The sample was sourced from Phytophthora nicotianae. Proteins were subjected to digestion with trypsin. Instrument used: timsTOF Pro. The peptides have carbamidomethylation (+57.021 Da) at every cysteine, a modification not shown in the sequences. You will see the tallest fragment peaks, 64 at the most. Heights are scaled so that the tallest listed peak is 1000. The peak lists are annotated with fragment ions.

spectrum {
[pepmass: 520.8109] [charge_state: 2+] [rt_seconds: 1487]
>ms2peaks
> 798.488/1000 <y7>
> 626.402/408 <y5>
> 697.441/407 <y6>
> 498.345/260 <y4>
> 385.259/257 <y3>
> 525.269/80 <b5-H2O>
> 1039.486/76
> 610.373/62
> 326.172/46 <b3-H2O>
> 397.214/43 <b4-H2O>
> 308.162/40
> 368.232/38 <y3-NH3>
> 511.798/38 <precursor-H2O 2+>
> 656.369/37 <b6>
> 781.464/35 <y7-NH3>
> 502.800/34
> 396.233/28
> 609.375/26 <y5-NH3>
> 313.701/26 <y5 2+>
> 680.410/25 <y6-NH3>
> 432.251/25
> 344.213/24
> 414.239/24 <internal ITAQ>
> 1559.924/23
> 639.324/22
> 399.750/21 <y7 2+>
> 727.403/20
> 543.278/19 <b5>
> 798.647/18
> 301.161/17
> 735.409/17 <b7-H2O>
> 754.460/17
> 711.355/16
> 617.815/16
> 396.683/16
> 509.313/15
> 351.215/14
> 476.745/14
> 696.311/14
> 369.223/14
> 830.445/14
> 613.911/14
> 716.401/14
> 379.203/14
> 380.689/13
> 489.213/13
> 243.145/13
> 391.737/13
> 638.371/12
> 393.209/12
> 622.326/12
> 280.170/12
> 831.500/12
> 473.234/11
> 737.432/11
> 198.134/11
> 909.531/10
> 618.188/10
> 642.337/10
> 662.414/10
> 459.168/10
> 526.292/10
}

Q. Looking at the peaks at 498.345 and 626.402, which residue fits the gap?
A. The residue matching the gap of 128.057 is glutamine (Q), residue mass 128.059.

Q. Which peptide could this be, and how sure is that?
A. EITAQIPLR 99%

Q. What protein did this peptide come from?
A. Cilia- and flagella-associated protein 251 (L917_18373, W2K7W8), residues 861 to 869; it is shared, with other genes numbering 4.

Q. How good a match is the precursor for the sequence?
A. Referenced to the computed m/z of 520.8086, the error is +4.5 ppm.

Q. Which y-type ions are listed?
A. y3, y4, y5, y6 and y7.

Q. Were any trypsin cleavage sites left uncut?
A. None.